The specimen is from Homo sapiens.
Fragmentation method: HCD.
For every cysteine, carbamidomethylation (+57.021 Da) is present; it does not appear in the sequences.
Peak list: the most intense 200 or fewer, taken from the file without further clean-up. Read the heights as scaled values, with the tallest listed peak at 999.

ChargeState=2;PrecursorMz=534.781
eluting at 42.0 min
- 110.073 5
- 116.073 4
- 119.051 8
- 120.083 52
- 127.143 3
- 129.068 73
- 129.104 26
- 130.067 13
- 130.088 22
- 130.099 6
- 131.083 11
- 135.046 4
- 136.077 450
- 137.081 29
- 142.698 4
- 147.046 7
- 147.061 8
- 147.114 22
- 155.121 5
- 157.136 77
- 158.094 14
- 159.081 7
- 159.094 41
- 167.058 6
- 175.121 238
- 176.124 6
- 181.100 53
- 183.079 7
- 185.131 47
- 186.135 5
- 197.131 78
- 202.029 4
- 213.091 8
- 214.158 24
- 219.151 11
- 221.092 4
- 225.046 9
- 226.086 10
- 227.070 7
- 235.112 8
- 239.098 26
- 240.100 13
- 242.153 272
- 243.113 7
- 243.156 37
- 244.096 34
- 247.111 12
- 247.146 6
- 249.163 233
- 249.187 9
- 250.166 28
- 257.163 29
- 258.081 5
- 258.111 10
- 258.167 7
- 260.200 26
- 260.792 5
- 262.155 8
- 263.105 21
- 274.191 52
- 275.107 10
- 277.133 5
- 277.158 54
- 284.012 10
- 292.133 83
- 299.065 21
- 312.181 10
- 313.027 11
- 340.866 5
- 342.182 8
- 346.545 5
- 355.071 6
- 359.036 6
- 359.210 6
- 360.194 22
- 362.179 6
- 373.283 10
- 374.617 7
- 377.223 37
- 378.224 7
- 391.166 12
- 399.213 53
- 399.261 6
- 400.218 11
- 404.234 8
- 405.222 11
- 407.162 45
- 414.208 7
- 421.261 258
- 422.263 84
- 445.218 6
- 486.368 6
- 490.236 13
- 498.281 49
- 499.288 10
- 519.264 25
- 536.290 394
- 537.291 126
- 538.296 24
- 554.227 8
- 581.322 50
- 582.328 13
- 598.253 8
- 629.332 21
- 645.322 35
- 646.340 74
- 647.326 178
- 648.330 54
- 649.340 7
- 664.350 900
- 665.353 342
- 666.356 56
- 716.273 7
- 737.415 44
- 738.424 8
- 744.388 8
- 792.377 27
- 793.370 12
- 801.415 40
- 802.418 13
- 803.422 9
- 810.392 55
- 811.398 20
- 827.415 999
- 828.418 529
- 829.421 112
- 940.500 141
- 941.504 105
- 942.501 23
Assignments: 175.121 is y1, 274.191 is y2, 421.261 is y3, 664.350 is y5, 827.415 is y6, 414.208 is y6^2+, 940.500 is y7, 129.068 is b2, 242.153 is b3, 405.222 is b4, 158.094 is y1-17, 257.163 is y2-17, 404.234 is y3-17, 519.264 is y4-17, 646.340 is y5-18, 647.326 is y5-17, 810.392 is y6-17, 214.158 is a3, 377.223 is a4, 157.136 is AL-28 internal, 185.131 is AL internal, 219.151 is FV-28 internal, 235.112 is DF-28 internal, 244.096 is QD internal, 247.146 is FV internal, 249.163 is LY-28 internal, 263.105 is DF internal, 277.158 is LY internal, 292.133 is YQ internal, 391.166 is QDF internal, 407.162 is YQD internal, 490.236 is QDFV internal, 120.083 is immonium F, 136.077 is immonium Y, 137.081 is immonium Y isotope, 176.124 is y1 isotope, 186.135 is AL internal isotope, 243.156 is b3 isotope, 250.166 is LY-28 internal isotope, 258.167 is y2-17 isotope, 378.224 is a4 isotope, 422.263 is y3 isotope, 648.330 is y5-17 isotope, 665.353 is y5 isotope, 666.356 is y5 2nd isotope, 811.398 is y6-17 isotope, 828.418 is y6 isotope, 829.421 is y6 2nd isotope, 941.504 is y7 isotope, 942.501 is y7 2nd isotope
Rank 1: GALYQDFVR, probability 99%
Modifications: none | Intensity explained: 78% | Backbone bonds with an ion: 6 of 8 | Protein's organism: Homo sapiens | Precursor neutral mass: 1067.547 Da